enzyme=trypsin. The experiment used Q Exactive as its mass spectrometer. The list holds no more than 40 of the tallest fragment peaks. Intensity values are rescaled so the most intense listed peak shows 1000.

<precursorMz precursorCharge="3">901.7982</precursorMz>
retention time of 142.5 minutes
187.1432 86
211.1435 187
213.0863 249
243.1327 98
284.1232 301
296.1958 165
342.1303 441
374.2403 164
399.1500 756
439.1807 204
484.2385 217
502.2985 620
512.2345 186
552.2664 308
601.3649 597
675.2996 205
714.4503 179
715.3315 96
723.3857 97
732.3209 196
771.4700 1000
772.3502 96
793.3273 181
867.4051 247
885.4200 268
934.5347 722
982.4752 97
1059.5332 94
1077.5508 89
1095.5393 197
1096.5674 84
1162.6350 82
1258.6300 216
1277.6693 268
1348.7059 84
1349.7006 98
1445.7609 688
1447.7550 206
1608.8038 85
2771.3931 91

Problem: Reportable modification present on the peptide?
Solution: Nope.

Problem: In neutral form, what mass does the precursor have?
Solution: By the relation M = (m/z − 1.00728) × 3, M is 2702.373 Da.

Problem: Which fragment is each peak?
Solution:
771.47 y8
399.15 internal PADD
934.53 y9
1445.76 y14
502.30 y5
601.36 y6
342.13 internal PDE
552.27 internal PDEPI
284.12 internal PAD
885.42 b8
1277.67 y12
213.09 internal PD
867.41 b8-H2O
1258.63 b11
675.30 internal PADDLY
439.18 internal PDEP
211.14 internal PI
512.23 internal PADDL
714.45 y7
296.20 b3-H2O
374.24 y3
243.13 internal IE
1349.70 y13 M+1
982.48 b9
723.39 y14^2+
715.33 internal PDEPIY
1077.55 b10-H2O
1348.71 y13
1162.64 y11

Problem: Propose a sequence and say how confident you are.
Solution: VTIETPDEPIYPADDLYGIVGANLK, probability 99%

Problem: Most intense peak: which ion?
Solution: You are looking at y8 at m/z 771.4700, which corresponds to the last 8 residues (GIVGANLK), charge 1+.

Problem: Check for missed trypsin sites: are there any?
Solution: Zero missed sites.

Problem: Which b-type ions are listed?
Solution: b8, b9 and b11.